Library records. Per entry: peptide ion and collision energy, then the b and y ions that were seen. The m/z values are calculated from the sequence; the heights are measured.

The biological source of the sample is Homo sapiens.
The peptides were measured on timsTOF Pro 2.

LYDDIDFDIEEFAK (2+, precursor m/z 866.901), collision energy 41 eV
507.209/100 <b4>, 392.182/61 <b3>, 277.155/48 <b2>, 620.293/46 <b5>, 365.218/43 <y3>,
735.320/40 <b6>, 998.483/39 <y8>, 736.388/36 <y6>, 1113.510/31 <y9>, 623.304/30 <y5>,
851.415/27 <y7>, 494.261/24 <y4>, 997.415/7 <b8>

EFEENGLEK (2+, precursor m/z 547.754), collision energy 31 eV
818.389/100 <y7>, 689.346/99 <y6>, 446.261/89 <y4>, 560.304/61 <y5>, 276.155/42 <y2>,
277.118/36 <b2>, 965.457/26 <y8>, 706.268/17 <b6>

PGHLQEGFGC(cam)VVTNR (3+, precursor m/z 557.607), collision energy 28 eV
489.278/100 <y4>, 588.346/50 <y5>, 390.210/40 <y3>, 719.347/26 <b7>, 805.398/24 <y7>,
748.377/21 <y6>, 923.437/18 <b9>, 662.326/12 <b6>, 542.237/12 <b10^2>, 405.224/12 <b4>,
533.283/12 <b5>, 866.416/10 <b8>, 360.177/10 <b7^2>, 1083.468/8 <b10>, 292.140/7 <b3>,
294.677/6 <y5^2>, 289.162/5 <y2>, 476.737/5 <y8^2>, 374.692/5 <y6^2>, 433.711/4 <b8^2>,
462.222/4 <b9^2>, 331.666/4 <b6^2>, 403.203/3 <y7^2>, 591.772/3 <b11^2>, 1009.488/3 <y9>,
267.145/3 <b5^2>, 952.467/3 <y8>, 245.143/3 <y4^2>, 1182.536/3 <b11>, 569.769/3 <y10^2>,
691.830/3 <b13^2>, 1138.531/2 <y10>, 633.798/2 <y11^2>, 505.248/2 <y9^2>, 748.851/2 <b14^2>,
1382.652/2 <b13>, 641.306/1 <b12^2>, 1281.604/1 <b12>, 787.381/1 <y14^2>, 690.340/1 <y12^2>

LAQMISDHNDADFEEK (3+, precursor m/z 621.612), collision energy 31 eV
839.854/100 <y14^2>, 875.373/79 <y15^2>, 775.825/71 <y13^2>, 552.733/55 <y9^2>, 552.266/50 <y4>,
710.305/46 <y12^2>, 276.155/42 <y2>, 405.198/39 <y3>, 967.400/39 <y8>, 1104.459/33 <y9>,
444.228/32 <b4>, 313.187/31 <b3>, 653.763/25 <y11^2>, 729.820/24 <b13^2>, 853.357/24 <y7>,
858.862/22 <b15^2>, 738.330/21 <y6>, 610.247/20 <y10^2>, 667.293/20 <y5>, 1306.518/10 <y11>

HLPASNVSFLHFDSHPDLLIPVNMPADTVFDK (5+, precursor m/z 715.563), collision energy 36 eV
609.324/100 <y5>, 795.388/96 <y7>, 892.441/96 <y8>, 262.140/77 <y2>, 1064.534/75 <b19^2>,
508.277/64 <y4>, 251.150/57 <b2>, 724.351/45 <y6>, 602.317/23 <b11^2>, 620.315/18 <b6>

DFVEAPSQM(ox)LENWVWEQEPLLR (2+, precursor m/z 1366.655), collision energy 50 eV
755.441/100 <y6>, 498.340/77 <y4>, 491.214/62 <b4>, 746.336/56 <b7>, 1070.563/42 <y8>,
884.484/38 <y7>, 1377.599/34 <b12>, 627.382/31 <y5>, 562.251/15 <b5>

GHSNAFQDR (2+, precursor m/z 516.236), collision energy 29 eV
837.385/100 <y7>, 195.088/75 <b2>, 565.273/69 <y4>, 636.310/68 <y5>, 282.120/60 <b3>,
467.200/55 <b5>, 750.353/48 <y6>, 290.146/32 <y2>, 614.268/31 <b6>, 396.163/13 <b4>,
418.204/13 <y3>

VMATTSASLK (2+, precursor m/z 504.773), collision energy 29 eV
778.430/100 <y8>, 606.346/48 <y6>, 707.393/33 <y7>, 347.229/20 <y3>, 505.298/19 <y5>,
231.116/13 <b2>, 909.471/12 <y9>, 260.197/10 <y2>, 418.266/9 <y4>, 302.153/8 <b3>

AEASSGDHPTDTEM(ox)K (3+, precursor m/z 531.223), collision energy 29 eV
696.291/100 <y13^2>, 660.772/64 <y12^2>, 617.256/62 <y11^2>, 419.187/38 <y7^2>, 573.740/32 <y10^2>,
837.366/26 <y7>, 585.239/26 <b12^2>, 201.087/22 <b2>, 294.148/22 <y2>, 487.716/22 <y8^2>,
524.238/22 <y4>, 359.156/20 <b4>, 740.313/19 <y6>, 272.124/12 <b3>, 423.191/11 <y3>,
545.229/11 <y9^2>, 639.265/9 <y5>, 760.812/6 <y14^2>, 974.425/5 <y8>

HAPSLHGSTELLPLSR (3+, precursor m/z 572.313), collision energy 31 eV
322.169/100 <b6^2>, 472.288/97 <y4>, 698.456/95 <y6>, 509.241/91 <b10^2>, 585.372/68 <y5>,
506.272/65 <b5>, 394.196/58 <b8^2>, 350.680/57 <b7^2>, 753.917/56 <y14^2>, 605.333/53 <y11^2>,
375.235/53 <y3>, 622.325/52 <b12^2>, 661.875/50 <y12^2>, 444.720/44 <b9^2>, 236.648/41 <y4^2>,
565.783/41 <b11^2>, 827.499/41 <y7>, 928.546/37 <y8>, 1017.475/35 <b10>, 787.385/34 <b8>,
393.188/33 <b4>, 1072.600/33 <y10>, 705.391/24 <y13^2>, 209.103/23 <b2>, 643.331/9 <b6>,
888.432/9 <b9>, 789.436/9 <y15^2>, 1015.578/9 <y9>, 1243.643/9 <b12>

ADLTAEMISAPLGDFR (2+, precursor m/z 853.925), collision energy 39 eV
322.187/100 <y2>, 1306.646/99 <y12>, 704.373/96 <y6>, 401.203/86 <b4>, 862.442/75 <y8>,
775.410/70 <y7>, 300.155/62 <b3>, 732.323/60 <b7>, 601.283/59 <b6>, 975.526/54 <y9>,
472.240/52 <b5>, 494.236/46 <y4>, 845.407/36 <b8>, 607.320/31 <y5>, 437.214/29 <y3>,
1106.566/22 <y10>, 1003.477/13 <b10>, 1235.609/13 <y11>, 932.439/10 <b9>

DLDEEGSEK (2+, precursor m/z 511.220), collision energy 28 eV
678.294/100 <y6>, 793.321/91 <y7>, 363.187/65 <y3>, 420.209/58 <y4>, 549.251/47 <y5>,
344.145/31 <b3>, 473.188/31 <b4>